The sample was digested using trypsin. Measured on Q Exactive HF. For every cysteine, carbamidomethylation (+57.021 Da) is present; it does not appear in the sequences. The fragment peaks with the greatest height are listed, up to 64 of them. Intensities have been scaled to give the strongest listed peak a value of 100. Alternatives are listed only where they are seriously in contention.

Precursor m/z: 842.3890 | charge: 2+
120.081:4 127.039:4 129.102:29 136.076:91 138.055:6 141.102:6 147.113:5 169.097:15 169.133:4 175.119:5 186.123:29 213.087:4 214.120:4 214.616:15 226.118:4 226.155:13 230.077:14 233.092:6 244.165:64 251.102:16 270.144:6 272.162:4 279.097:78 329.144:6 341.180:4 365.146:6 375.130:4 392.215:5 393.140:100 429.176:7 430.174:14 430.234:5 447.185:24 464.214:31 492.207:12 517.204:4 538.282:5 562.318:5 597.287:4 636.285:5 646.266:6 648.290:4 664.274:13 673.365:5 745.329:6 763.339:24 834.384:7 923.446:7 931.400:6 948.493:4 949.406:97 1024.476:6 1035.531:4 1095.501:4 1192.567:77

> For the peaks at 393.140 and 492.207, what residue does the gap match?
Spacing 99.067 -> valine (V), residue mass 99.068.

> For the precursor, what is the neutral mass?
The m/z less the proton mass (1.00728), all multiplied by 2, is 1682.763 Da.

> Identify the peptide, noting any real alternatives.
YDNVPATCSFVADPK - 99%

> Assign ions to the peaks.
120.081 [F immonium] | 129.102 [y(1)-H2O] | 136.076 [Y immonium] | 141.102 [int(PA-CO)] | 147.113 [y(1)] | 169.097 [int(PA)] | 186.123 [int(NV-CO)] | 213.087 [int(DP)] | 214.120 [int(NV)] | 226.155 [y(2)-H2O] | 230.077 [int(DN)] | 244.165 [y(2)] | 251.102 [a(2)] | 270.144 [int(PAT)] | 279.097 [b(2)] | 329.144 [int(DNV)] | 341.180 [y(3)-H2O] | 365.146 [a(3)] | 375.130 [b(3)-H2O] | 393.140 [b(3)] | 430.174 [int(PATC)] | 430.234 [y(4)] | 464.214 [a(4)] | 492.207 [b(4)] | 517.204 [int(PATCS)] | 664.274 [int(PATCSF)] | 1024.476 [y(9)] | 1095.501 [y(10)] | 1192.567 [y(11)]